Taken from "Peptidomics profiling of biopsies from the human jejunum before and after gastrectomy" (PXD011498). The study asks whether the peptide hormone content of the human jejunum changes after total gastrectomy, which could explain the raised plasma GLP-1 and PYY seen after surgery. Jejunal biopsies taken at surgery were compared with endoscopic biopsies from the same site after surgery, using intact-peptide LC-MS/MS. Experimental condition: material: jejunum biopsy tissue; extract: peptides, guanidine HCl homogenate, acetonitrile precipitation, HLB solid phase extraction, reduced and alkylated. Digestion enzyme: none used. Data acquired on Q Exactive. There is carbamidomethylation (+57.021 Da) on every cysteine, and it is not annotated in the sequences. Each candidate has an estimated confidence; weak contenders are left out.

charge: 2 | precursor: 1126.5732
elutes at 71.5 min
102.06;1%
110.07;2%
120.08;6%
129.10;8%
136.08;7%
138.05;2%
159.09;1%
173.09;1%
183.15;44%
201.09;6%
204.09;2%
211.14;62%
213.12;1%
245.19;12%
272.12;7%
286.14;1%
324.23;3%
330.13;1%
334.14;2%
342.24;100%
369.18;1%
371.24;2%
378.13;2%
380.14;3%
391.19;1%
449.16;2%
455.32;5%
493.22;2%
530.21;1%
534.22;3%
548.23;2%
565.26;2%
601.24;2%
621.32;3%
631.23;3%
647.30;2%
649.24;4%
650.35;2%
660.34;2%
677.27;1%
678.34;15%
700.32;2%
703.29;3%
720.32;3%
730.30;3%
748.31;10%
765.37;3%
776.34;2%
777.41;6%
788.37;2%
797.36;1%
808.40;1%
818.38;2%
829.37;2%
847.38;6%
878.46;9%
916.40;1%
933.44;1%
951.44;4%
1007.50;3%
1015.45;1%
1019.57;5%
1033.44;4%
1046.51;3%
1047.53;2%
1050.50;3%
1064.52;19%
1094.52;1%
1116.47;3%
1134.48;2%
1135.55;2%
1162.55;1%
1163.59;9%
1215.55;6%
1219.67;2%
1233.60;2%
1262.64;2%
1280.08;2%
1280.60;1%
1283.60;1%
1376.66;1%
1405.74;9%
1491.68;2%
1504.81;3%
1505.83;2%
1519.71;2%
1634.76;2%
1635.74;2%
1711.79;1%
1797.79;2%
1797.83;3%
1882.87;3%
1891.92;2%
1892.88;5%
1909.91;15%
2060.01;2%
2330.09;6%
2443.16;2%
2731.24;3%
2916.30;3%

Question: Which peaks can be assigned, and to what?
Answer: 102.06 = E immonium | 120.08 = F immonium | 136.08 = Y immonium | 173.09 = a2 | 183.15 = internal IP-CO | 201.09 = b2 | 211.14 = internal IP | 245.19 = y2 | 272.12 = b3 | 286.14 = internal VGE | 324.23 = y3-H2O | 330.13 = internal DDV | 334.14 = internal AFD | 342.24 = y3 | 378.13 = internal FDD | 380.14 = internal TDY | 455.32 = y4 | 493.22 = internal TDYI | 534.22 = b5 | 631.23 = b6-H2O | 649.24 = b6 | 720.32 = a7 | 730.30 = b7-H2O | 748.31 = b7 | 829.37 = b8-H2O | 847.38 = b8 | 1019.57 = y9 | 1033.44 = b10 | 1116.47 = b11-H2O | 1134.48 = b11 | 1215.55 = b12-H2O | 1219.67 = y11 | 1405.74 = y13 | 1504.81 = y14 | 1519.71 = b15 | 1634.76 = b16 | 1797.83 = b17 | 1892.88 = b18-H2O

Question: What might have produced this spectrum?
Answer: AEAFDDVVGETVGKTDYIPLL - 99%

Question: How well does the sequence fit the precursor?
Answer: From the calculated m/z, 1126.5703, an error of +2.6 ppm follows.

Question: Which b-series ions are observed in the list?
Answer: b2, b3, b5, b6, b7, b8, b10, b11, b15, b16 and b17.

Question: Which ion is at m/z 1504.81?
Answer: It is y14 at m/z 1504.81: the last 14 residues (VGETVGKTDYIPLL), charge 1+.

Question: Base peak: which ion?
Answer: Ion y3 is the peak at m/z 342.24: the last 3 residues (PLL), charge 1+.